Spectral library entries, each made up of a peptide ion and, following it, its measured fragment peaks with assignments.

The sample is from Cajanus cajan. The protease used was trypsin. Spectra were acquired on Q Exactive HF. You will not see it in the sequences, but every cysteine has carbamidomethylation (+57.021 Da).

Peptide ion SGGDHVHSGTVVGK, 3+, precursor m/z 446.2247
  204.13 | 100% = y2+
  459.20 | 50% = b10-H2O++
  303.20 | 50% = y3+
  130.09 | 42% = y1-NH3+
  784.43 | 39% = y8+
  145.06 | 39% = b2+
  147.11 | 36% = y1+
  647.37 | 36% = y7+
  310.11 | 32% = internal GDH
  186.12 | 29% = y2-H2O+
  415.68 | 26%
  438.21 | 25%
  345.65 | 23% = b7++
  367.14 | 22% = internal GGDH
  553.24 | 22% = b6+
  466.20 | 21%
  690.30 | 21% = b7+
  454.17 | 21% = b5+
  830.35 | 21%
  339.14 | 20%
  560.34 | 19% = y6+
  237.13 | 19% = internal HV
  360.03 | 18%
  625.32 | 17% = y13++
  917.39 | 17% = b10-H2O+
  424.69 | 17%
  331.65 | 16%
  468.20 | 16% = b10++
  603.26 | 15%
  581.30 | 15%
  929.42 | 15%
  292.10 | 15%
  464.23 | 15%
  766.42 | 14% = y8-H2O+
  482.24 | 14%
  187.11 | 14% = y2-NH3+
  327.17 | 14%
  426.17 | 13% = a5+
  409.18 | 13% = internal GDHV
  525.24 | 13% = a6+
Certainty: secure